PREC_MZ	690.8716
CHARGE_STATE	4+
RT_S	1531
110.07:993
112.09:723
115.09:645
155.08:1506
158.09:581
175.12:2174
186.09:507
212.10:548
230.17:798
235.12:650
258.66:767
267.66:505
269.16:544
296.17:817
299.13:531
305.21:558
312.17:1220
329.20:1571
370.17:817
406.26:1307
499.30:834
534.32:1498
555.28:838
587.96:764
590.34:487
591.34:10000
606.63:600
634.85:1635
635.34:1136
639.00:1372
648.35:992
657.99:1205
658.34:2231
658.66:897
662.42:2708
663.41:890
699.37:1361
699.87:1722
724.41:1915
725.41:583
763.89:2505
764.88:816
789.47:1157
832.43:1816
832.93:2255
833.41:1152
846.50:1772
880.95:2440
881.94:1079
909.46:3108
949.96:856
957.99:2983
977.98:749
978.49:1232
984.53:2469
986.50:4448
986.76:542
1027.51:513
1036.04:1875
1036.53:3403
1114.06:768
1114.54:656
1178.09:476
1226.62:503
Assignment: (+304.21)-TQGVVGPGPHEEQRPYPQGLPGR - 99%
Mods: a TMTpro tag on the N-terminus; Formula: C115[13C]7H191N35[15N]2O36; Precursor mass error: +5.2 ppm; Matched intensity: 69%; Backbone bonds with an ion: 17 of 22; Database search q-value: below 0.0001; Protein match: Protein bassoon (Bsn, O88737)
Fragment assignments: H immonium at 110.07, R-NH3 immonium at 112.09, internal GP at 155.08, y1-NH3 at 158.09, y1 at 175.12, internal QG at 186.09, internal PH at 235.12, y3-NH3 at 312.17, y3 at 329.20, b1 at 406.26, y5 at 499.30, b2 at 534.32, y14^3 at 555.28, b3 at 591.34, y11^2 at 634.85, y17^3 at 639.00, y18^3 at 657.99, y12^2 at 699.37, y12^2 13C at 699.87, y7 at 724.41, y13^2 at 763.89, b5 at 789.47, y14^2 at 832.43, y14^2 13C at 832.93, b6 at 846.50, y15^2 at 880.95, y16^2 at 909.46, y17^2 at 957.99, y18-NH3^2 at 977.98, y9 at 984.53, y18^2 at 986.50, y19-NH3^2 at 1027.51, y19^2 at 1036.04, y21^2 at 1114.06, y22^2 at 1178.09

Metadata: The sample was prepared from Mus musculus. The sample: material: medial prefrontal cortex. Proteins were proteolysed with trypsin. Measured on Orbitrap Fusion Lumos.